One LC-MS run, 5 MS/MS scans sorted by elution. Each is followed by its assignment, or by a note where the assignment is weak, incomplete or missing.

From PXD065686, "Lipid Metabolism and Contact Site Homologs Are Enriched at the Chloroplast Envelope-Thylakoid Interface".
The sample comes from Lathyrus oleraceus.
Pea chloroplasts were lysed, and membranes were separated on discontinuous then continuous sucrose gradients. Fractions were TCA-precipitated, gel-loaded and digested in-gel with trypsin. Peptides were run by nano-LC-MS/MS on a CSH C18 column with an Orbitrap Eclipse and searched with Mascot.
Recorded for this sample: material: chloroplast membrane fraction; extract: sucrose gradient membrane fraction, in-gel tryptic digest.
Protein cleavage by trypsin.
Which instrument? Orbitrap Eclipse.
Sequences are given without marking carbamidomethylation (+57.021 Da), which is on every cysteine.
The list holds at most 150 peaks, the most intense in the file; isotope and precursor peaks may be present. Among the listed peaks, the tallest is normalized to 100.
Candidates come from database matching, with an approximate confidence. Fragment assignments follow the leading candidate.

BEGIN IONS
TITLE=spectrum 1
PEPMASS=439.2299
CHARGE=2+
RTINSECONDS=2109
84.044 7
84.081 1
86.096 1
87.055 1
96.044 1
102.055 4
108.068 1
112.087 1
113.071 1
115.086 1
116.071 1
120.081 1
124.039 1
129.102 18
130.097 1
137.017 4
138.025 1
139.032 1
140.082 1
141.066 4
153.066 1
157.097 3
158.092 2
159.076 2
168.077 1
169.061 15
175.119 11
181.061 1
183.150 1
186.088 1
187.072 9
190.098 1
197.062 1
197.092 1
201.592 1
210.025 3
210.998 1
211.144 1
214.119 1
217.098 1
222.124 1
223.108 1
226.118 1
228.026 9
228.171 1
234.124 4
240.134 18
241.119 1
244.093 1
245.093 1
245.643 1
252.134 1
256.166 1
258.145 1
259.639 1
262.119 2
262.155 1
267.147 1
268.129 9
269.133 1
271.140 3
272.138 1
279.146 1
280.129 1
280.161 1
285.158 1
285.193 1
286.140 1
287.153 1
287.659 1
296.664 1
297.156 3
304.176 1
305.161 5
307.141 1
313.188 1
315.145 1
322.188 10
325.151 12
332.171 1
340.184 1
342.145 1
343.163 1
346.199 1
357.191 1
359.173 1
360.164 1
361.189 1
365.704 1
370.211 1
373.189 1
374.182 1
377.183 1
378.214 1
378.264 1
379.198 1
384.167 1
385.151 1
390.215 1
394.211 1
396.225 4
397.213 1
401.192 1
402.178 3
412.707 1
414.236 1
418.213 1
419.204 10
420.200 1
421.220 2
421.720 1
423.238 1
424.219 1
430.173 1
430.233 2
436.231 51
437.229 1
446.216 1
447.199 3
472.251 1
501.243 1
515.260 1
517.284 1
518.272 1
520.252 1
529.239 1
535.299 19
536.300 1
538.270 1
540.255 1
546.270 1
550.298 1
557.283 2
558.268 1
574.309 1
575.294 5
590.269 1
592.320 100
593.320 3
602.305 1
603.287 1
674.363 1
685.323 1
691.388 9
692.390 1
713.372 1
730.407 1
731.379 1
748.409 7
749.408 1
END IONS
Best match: no confident match
Some peaks fit a peptide that may have been co-isolated: QGVGVNFR, charge 2, m/z 438.74; its peaks: y1+ 175.119, b2+ 186.088, b3+ 285.158, y2+ 322.188, y3+ 436.231, y4+ 535.299, y5+ 592.320, y6+ 691.388, y7+ 748.409

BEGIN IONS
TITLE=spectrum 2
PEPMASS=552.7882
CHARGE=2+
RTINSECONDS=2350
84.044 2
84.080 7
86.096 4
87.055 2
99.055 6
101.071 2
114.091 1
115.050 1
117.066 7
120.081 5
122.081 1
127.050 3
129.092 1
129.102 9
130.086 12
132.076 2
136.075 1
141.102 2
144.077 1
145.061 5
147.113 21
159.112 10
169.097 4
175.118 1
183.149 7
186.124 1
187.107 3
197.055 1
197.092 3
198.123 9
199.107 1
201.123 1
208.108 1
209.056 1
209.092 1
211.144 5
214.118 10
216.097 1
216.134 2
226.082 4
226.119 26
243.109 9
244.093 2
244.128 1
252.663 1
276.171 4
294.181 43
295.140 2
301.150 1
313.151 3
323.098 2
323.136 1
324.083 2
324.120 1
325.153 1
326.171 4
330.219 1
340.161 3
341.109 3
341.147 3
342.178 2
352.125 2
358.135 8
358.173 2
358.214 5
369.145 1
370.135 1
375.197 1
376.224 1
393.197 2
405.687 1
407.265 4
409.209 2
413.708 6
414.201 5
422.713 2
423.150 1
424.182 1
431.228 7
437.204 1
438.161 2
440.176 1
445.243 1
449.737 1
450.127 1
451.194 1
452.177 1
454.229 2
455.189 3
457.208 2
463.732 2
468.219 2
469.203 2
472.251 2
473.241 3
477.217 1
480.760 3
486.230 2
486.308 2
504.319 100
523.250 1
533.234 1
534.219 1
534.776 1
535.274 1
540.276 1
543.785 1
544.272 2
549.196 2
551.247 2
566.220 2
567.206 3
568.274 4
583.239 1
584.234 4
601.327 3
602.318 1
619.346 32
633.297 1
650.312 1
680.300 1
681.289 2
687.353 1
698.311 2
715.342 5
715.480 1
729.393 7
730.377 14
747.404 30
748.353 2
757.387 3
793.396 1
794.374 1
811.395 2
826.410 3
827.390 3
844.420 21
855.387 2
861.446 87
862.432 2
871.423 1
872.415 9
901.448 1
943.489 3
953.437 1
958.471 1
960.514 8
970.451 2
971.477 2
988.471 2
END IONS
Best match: unassigned

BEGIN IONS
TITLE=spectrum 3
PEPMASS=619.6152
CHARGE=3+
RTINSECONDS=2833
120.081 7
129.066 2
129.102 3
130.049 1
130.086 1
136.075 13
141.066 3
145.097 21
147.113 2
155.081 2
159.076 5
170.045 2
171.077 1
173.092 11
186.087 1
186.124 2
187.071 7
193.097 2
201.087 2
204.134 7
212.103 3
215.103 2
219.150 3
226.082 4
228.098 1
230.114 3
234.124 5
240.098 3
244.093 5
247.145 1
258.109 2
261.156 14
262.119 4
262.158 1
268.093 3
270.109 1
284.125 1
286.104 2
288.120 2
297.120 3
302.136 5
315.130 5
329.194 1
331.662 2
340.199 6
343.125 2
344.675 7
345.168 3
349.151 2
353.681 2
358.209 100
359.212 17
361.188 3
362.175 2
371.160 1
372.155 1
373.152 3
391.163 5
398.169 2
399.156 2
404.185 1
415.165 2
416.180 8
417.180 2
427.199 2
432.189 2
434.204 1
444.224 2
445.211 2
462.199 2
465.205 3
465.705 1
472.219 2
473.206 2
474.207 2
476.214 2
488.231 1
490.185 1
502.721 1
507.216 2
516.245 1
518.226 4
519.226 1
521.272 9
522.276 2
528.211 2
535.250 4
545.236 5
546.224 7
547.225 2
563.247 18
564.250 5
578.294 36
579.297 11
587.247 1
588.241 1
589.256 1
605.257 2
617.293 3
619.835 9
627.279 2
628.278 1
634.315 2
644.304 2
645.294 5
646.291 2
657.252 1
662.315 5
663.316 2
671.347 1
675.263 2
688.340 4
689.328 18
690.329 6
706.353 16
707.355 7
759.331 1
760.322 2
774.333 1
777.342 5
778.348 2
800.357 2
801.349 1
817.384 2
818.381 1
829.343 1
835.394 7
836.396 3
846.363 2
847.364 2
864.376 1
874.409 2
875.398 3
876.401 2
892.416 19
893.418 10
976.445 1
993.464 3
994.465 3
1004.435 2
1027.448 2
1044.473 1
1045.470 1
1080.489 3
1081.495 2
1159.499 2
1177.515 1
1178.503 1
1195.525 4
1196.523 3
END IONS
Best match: no reliable match

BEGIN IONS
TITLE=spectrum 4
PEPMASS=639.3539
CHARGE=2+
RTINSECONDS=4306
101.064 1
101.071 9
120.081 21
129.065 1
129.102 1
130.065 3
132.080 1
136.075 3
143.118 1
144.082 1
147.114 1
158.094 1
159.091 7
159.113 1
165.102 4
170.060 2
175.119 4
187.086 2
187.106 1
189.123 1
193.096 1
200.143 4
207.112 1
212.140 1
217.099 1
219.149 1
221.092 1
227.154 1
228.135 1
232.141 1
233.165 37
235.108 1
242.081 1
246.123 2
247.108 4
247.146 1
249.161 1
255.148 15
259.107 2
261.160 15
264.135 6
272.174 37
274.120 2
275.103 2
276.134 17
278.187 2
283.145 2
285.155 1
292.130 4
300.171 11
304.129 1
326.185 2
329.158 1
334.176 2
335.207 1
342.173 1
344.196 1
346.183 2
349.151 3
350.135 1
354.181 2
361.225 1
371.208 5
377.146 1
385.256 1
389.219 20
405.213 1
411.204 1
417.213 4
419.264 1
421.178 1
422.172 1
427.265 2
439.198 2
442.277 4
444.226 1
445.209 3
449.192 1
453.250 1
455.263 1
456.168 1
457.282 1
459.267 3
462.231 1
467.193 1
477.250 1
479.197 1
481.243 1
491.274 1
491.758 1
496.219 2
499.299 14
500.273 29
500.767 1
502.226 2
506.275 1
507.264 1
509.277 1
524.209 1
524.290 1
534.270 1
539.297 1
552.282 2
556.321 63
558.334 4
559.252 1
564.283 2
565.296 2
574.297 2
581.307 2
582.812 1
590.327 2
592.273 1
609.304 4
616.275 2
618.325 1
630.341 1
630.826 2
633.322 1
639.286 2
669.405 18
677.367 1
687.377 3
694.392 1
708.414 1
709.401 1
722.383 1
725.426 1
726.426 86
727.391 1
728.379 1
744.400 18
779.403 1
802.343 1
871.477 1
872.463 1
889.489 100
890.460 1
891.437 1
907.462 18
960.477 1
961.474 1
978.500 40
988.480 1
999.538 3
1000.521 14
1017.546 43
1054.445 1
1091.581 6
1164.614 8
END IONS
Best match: no peptide assigned
Some peaks fit a peptide that may have been co-isolated: WLAYGEVINGR, charge 2, m/z 639.34; its peaks: y1+ 175.119, y2+ 232.141, b2+ 300.171, y3+ 346.183, b3+ 371.208, y4+ 459.267, b4+ 534.270, y5+ 558.334, y6+ 687.377, y7+ 744.400, y8+ 907.462, y9+ 978.500, y10+ 1091.581

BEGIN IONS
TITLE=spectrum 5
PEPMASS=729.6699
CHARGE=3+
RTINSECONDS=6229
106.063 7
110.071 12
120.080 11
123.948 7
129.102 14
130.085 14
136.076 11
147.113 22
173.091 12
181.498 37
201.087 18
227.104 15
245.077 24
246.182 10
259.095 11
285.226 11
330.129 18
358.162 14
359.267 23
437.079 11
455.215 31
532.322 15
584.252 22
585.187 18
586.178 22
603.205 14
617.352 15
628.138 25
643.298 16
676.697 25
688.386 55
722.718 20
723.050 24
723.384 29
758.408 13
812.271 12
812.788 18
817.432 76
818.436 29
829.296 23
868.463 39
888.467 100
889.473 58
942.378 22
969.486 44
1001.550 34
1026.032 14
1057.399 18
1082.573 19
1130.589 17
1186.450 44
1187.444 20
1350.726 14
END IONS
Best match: not identified